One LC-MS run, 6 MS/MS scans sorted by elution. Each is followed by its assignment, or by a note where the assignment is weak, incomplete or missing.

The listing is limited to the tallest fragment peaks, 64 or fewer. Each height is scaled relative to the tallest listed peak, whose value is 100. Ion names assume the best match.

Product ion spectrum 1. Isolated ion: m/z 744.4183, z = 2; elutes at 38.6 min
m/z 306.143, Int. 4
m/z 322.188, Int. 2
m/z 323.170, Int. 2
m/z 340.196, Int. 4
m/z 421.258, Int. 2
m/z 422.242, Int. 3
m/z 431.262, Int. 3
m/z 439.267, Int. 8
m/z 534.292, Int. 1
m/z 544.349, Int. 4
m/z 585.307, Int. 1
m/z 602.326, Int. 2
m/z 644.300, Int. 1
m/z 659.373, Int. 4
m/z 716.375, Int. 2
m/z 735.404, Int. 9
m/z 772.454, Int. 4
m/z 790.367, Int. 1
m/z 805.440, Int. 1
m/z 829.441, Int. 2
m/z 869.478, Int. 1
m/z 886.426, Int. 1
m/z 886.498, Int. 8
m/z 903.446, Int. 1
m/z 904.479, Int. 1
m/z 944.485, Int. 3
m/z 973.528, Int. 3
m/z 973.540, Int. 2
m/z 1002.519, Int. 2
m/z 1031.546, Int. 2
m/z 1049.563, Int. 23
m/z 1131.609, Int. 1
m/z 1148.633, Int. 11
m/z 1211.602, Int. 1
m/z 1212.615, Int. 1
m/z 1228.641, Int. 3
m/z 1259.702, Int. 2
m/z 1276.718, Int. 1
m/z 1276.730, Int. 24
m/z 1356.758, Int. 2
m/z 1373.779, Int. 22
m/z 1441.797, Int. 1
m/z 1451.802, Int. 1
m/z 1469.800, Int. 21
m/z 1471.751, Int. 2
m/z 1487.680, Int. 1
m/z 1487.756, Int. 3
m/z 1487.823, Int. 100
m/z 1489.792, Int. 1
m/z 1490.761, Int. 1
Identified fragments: none
Possible sequences: none found

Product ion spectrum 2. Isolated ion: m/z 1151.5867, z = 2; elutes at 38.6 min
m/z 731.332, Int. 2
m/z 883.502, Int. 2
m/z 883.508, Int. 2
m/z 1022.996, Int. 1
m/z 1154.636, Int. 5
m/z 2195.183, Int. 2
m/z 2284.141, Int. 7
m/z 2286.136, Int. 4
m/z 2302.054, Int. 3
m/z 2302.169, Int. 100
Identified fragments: none
Possible sequences: unassigned

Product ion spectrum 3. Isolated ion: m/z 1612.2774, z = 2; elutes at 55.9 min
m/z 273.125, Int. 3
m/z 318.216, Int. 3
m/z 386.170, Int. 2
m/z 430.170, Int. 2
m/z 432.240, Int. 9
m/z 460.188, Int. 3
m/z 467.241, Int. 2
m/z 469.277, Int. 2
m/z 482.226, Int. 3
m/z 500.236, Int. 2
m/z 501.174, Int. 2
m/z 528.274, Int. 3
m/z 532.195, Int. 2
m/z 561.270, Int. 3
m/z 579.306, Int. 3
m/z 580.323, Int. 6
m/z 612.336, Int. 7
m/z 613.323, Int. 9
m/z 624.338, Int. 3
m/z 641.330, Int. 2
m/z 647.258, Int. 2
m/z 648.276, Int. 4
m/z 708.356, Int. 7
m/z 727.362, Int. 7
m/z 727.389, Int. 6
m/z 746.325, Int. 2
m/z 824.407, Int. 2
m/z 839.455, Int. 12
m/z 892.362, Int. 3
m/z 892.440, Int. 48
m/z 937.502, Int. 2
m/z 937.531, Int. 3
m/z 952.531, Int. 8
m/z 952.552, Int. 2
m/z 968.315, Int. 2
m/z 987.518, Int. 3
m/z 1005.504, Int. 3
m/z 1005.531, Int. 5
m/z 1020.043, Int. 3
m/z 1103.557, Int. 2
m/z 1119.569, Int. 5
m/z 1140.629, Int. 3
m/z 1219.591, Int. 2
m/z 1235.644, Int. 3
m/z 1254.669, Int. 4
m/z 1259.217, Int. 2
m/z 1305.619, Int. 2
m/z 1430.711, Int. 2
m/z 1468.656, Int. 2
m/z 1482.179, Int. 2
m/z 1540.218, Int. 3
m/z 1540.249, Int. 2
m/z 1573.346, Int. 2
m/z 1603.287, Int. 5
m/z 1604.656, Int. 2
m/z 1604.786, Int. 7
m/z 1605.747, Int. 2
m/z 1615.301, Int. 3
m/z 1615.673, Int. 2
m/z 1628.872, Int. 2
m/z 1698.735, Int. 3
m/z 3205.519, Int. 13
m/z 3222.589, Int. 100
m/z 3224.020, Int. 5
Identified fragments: none
Possible sequences: none found

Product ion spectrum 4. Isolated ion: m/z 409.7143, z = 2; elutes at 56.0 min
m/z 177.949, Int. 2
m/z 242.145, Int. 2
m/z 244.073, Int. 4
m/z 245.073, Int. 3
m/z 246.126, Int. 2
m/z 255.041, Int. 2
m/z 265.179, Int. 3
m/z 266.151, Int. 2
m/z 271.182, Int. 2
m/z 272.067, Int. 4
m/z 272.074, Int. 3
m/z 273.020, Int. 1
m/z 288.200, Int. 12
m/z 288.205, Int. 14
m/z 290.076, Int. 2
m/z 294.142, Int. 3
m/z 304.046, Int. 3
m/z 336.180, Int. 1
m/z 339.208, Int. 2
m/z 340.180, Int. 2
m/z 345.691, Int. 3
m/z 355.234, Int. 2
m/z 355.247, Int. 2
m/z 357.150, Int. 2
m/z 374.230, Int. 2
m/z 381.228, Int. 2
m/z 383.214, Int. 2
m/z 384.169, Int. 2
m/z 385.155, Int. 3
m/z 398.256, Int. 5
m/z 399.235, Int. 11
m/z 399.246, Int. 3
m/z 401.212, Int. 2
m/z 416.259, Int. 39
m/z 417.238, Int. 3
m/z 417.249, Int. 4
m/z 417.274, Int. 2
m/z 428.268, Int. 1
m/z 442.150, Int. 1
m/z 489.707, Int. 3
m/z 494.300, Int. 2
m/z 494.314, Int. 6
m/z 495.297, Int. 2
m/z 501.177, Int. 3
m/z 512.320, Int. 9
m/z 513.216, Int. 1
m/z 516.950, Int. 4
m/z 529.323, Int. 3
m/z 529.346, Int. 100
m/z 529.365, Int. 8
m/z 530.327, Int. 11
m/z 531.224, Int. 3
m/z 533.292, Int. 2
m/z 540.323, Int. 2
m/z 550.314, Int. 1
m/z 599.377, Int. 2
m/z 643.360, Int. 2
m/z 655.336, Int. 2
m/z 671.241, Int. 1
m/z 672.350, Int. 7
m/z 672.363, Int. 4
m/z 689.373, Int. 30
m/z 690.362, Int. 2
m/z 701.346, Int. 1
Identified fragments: none
Possible sequences: unidentified

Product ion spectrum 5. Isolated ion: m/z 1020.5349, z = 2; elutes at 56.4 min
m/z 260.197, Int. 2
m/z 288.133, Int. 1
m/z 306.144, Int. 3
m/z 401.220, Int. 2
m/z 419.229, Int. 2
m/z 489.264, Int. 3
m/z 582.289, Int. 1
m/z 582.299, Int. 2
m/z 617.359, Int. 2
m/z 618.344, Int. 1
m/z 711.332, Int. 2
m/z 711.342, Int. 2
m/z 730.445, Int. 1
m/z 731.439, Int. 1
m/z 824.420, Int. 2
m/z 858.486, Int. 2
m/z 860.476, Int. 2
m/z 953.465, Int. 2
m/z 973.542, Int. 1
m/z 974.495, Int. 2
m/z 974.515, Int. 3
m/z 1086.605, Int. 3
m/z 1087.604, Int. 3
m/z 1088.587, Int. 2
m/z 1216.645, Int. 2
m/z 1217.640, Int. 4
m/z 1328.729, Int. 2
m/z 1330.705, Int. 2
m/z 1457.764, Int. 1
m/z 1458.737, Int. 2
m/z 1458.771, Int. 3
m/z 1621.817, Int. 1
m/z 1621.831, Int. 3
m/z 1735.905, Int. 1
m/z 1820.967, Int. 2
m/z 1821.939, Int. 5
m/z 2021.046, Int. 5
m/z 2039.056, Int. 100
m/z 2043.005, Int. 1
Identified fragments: none
Possible sequences: no peptide assigned
Seems to contain ions of: AFSLYELELDQIKNDLK, 2+, precursor 1020.03. Ions: 260.197 [y2], 306.144 [b3], 419.229 [b4], 489.264 [y4], 582.289 [b5], 617.359 [y5], 711.332 [b6], 730.445 [y6], 824.420 [b7], 953.465 [b8], 1820.967 [y15]

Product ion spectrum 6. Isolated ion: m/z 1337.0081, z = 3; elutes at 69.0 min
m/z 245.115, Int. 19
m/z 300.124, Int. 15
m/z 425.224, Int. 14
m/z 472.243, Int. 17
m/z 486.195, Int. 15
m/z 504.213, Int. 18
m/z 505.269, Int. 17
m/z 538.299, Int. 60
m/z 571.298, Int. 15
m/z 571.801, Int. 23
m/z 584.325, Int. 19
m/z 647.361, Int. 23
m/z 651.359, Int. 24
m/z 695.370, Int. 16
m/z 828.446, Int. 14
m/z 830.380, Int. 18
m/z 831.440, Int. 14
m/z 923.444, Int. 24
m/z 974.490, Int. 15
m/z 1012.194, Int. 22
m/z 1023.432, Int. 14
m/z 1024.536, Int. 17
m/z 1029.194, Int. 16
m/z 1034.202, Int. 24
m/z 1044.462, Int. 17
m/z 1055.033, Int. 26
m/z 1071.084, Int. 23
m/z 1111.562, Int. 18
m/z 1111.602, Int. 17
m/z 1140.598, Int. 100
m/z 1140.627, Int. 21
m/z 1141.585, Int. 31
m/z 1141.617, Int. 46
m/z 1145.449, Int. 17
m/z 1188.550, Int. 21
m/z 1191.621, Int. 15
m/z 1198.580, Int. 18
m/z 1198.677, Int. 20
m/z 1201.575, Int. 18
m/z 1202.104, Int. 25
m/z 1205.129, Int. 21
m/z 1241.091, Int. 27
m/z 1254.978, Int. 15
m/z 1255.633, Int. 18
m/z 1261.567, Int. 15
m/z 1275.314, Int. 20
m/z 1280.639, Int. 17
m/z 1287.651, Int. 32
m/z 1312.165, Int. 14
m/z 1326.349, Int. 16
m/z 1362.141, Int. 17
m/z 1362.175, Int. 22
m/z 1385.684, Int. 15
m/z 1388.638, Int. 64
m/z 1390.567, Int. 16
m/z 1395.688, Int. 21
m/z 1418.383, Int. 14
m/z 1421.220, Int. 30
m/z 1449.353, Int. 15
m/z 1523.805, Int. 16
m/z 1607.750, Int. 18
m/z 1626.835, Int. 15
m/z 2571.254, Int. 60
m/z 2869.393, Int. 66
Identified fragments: 1140.598 [y10], 2869.393 [b26], 538.299 [y4], 1287.651 [y11], 504.213 [b4], 1280.639 [b12], 486.195 [b4-18]
Possible sequences:
1. TC[Carbamidomethyl]ELPPPGLTITNLTPTTAEIEWDAFPGATYILSYR, 0.60

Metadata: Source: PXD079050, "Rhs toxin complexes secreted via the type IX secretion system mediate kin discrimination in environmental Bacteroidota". The sample originates from Chryseobacterium nematophagum. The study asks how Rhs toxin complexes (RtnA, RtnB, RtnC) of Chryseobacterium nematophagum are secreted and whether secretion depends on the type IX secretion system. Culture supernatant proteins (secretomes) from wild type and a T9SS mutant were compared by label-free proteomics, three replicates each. Sample conditions: material: culture supernatant (secreted proteins); genotype: wild type; time: overnight culture; extract: TCA precipitation. The protease used was trypsin. Instrument: timsTOF HT.